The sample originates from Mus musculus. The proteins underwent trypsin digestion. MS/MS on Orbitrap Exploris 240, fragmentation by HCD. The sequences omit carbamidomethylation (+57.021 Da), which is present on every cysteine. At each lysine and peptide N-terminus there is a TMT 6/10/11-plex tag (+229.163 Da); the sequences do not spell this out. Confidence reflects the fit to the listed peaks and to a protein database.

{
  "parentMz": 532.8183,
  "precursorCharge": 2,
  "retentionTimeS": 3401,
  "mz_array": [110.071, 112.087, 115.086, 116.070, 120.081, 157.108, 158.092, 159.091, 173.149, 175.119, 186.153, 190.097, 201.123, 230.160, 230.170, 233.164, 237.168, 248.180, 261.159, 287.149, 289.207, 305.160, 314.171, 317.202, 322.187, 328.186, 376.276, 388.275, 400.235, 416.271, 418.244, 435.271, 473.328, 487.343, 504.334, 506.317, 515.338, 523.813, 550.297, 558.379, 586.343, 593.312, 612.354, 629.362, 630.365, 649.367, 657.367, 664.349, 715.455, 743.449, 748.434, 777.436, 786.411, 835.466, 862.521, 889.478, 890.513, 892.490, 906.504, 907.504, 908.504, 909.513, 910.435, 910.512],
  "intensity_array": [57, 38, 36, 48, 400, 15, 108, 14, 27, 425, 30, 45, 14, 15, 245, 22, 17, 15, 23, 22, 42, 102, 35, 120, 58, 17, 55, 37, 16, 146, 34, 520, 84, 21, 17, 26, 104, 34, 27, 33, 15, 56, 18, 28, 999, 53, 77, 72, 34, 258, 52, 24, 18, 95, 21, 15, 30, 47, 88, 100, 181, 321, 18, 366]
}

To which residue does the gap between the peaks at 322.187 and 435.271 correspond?
The interval measures 113.084 and matches leucine or isoleucine (L/I), residue mass 113.084.

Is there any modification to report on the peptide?
None.

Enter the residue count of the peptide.
Residue count: 7.

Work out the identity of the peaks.
y1+	175.119
y2+	322.187
y3+	435.271
y4+	550.297
y5+	649.367
y6+	748.434
b1+	317.202
b2+	416.271
b3+	515.338
b4+	630.365
b5+	743.449
b6+	890.513
y1-H2O+	157.108
y1-NH3+	158.092
y2-NH3+	305.160
y3-NH3+	418.244
b4-H2O+	612.354
a1+	289.207
a2+	388.275
a3+	487.343
a5+	715.455
a6+	862.521
precursor-H2O++	523.813
internal LF-CO	233.164
internal LF	261.159
internal VVD	314.171
internal VDL	328.186
imm. R-NH3	112.087
imm. F	120.081
intact tag	230.170

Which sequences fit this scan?
#1 SVVDLFR (confidence 99%)

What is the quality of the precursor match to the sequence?
The theoretical m/z is 532.8187, which gives an error of -0.8 ppm.

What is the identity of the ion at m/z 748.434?
mz=748.434; ion=y6+; description=the last 6 residues (VVDLFR), charge 1+